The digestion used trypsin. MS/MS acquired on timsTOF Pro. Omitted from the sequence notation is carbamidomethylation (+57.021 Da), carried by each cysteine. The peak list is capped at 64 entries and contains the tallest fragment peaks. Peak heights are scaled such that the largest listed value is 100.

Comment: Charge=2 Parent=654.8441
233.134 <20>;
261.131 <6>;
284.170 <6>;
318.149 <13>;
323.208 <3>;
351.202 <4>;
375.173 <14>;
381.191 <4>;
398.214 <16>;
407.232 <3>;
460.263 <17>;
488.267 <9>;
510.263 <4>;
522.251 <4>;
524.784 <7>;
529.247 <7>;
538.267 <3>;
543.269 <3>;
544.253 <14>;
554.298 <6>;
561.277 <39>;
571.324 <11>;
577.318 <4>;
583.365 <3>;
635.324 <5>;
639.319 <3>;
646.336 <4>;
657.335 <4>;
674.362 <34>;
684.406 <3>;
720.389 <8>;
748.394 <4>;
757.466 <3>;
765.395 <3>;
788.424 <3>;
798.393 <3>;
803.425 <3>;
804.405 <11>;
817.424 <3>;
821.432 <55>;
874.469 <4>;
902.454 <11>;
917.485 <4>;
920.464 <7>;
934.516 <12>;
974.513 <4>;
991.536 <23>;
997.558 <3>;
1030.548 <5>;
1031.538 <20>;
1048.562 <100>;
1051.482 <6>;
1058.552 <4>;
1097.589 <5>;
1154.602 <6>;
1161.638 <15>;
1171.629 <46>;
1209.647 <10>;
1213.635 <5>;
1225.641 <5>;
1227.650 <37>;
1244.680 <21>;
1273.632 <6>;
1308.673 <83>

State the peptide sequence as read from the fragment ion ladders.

The precursor sits at m/z 654.8441 with charge 2+, so the neutral mass is 1307.674 Da.

y series read C-terminus first; origin at water plus a proton (19.018):
y2 284.170: +265.152 = a gap (could be H + K, in either order)
y3 398.214: +114.044 = N
y4 561.277: +163.063 = Y
y5 674.362: +113.085 = L/I
y6 821.432: +147.070 = F
y7 934.516: +113.084 = L/I
y8 991.536: +57.020 = G
y9 1048.562: +57.026 = G
y10 1161.638: +113.076 = L/I
How far from the last y ion to MH+? 147.04 = M(+15.99)

b ions: N-terminus first, starting mass one proton (1.007):
b2 261.131: +260.124 = a gap (could be L/I + M(+15.99), or P + Y, in either order)
b3 318.149: +57.018 = G
b4 375.173: +57.024 = G
b6 635.324: +260.151 = a gap (could be F + L/I, in either order)
b7 748.394: +113.070 = L/I

That gives M[Oxidation]LGGLFLYN[265.152]; these steps do not settle the rest. Mass does not tell L from I, so L stands for either.

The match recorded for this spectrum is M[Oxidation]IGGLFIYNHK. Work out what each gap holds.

- HK: calculated 265.154, observed 265.152
Calculated mass 1307.670 Da; observed 1307.674 Da.

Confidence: firm, 99%
Fragment assignments:
- 233.13: a2
- 261.13: b2
- 284.17: y2
- 318.15: b3
- 375.17: b4
- 381.19: y3-NH3
- 398.21: y3
- 524.78: y9²⁺
- 538.27: internal-FIYN
- 543.27: y4-H2O
- 544.25: y4-NH3
- 561.28: y4
- 571.32: b6-CH4SO
- 635.32: b6
- 646.34: precursor-NH3²⁺
- 657.34: y5-NH3
- 674.36: y5
- 684.41: b7-CH4SO
- 748.39: b7
- 804.41: y6-NH3
- 821.43: y6
- 917.49: y7-NH3
- 934.52: y7
- 974.51: y8-NH3
- 991.54: y8
- 1031.54: y9-NH3
- 1048.56: y9
- 1161.64: y10
- 1308.67: precursor